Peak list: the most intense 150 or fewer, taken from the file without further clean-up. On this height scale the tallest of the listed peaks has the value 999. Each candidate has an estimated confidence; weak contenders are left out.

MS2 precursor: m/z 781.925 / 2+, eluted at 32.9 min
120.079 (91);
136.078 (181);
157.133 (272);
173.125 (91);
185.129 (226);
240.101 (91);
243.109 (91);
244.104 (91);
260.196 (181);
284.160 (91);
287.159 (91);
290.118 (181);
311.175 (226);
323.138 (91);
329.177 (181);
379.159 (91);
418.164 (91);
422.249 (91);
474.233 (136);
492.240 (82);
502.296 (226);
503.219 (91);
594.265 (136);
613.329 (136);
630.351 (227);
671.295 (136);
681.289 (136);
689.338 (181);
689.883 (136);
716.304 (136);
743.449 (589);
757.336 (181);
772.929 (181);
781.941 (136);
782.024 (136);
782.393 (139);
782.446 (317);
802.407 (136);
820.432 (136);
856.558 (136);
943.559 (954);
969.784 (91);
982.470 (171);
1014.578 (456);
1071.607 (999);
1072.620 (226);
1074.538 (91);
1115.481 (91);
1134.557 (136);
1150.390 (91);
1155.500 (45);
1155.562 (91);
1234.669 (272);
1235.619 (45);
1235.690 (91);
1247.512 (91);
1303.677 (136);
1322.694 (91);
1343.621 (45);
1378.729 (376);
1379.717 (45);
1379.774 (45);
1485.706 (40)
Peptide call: AIGSYGASLIQNQLK 90%
Chemical formula: C69H115N19O22
Monoisotopic mass: 1561.8464 Da
Bonds covered: 9 of 14
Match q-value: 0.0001
From protein: Methylthioribose-1-phosphate isomerase (CEY00_Acc23394, A0A2R6Q586)
Protein positions: 149-163
Matched peaks:
m/z 1071.61: y(10)
m/z 943.56: y(8)
m/z 743.45: y(6)
m/z 1014.58: y(9)
m/z 1378.73: y(13)
m/z 157.13: a(2)
m/z 1234.67: y(11)
m/z 630.35: y(5)
m/z 185.13: b(2)
m/z 311.18: b(4)-H2O
m/z 502.30: y(4)
m/z 136.08: Imm-Y
m/z 260.20: y(2)
m/z 329.18: b(4)
m/z 689.34: b(8)-H2O
m/z 772.93: precursor-H2O++
m/z 474.23: b(5)-H2O
m/z 613.33: y(5)-NH3
m/z 689.88: y(13)++
m/z 802.41: b(9)-H2O
m/z 820.43: b(9)
m/z 1303.68: b(13)
m/z 243.11: internal-QN
m/z 379.16: internal-SYGA
m/z 492.24: b(5)

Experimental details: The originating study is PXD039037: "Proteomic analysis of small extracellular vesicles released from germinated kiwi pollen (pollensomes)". Taxonomy: Actinidia chinensis. Sample details: material: extracellular vesicles from pollen; treatment: germinated pollen; medium: germination medium (10% sucrose, boric acid, calcium nitrate). The protease here was trypsin. For these measurements the instrument was TripleTOF 6600.